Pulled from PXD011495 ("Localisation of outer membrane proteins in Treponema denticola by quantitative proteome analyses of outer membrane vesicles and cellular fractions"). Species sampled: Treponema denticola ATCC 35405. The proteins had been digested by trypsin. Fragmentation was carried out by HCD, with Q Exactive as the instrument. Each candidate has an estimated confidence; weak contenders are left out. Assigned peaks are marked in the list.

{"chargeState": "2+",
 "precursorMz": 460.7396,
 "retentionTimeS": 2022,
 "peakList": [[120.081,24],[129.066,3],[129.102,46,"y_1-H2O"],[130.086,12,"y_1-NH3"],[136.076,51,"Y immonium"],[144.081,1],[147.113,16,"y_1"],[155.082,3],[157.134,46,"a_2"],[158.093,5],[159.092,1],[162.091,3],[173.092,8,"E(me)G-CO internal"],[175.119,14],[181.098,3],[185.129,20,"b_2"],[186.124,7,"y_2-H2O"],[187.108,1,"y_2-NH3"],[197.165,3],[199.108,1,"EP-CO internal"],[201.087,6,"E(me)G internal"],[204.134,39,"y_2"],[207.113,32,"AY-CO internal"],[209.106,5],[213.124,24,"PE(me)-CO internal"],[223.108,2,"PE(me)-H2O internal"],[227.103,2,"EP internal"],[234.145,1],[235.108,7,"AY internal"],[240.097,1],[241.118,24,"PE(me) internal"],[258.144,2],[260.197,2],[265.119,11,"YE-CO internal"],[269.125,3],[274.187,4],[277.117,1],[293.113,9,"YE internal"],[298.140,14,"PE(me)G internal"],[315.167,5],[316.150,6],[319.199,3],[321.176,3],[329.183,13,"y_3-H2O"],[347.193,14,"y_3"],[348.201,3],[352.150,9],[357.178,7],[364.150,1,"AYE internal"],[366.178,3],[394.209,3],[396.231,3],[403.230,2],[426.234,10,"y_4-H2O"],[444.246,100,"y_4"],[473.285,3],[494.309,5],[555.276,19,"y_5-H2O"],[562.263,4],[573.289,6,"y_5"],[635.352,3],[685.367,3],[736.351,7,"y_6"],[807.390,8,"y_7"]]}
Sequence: IAYEPE(me)GK
ID confidence: 90%
Modified residues: methylation on E6; Theoretical neutral mass: 919.4651 Da; Error: -0.5 ppm; Share of listed intensity explained: 80%; Backbone bonds with an ion: 7 of 7; From protein: Outer membrane protein beta-barrel domain-containing protein (TDE_2508, Q73JV3); Protein's organism: Treponema denticola; Neutral mass: 919.465 Da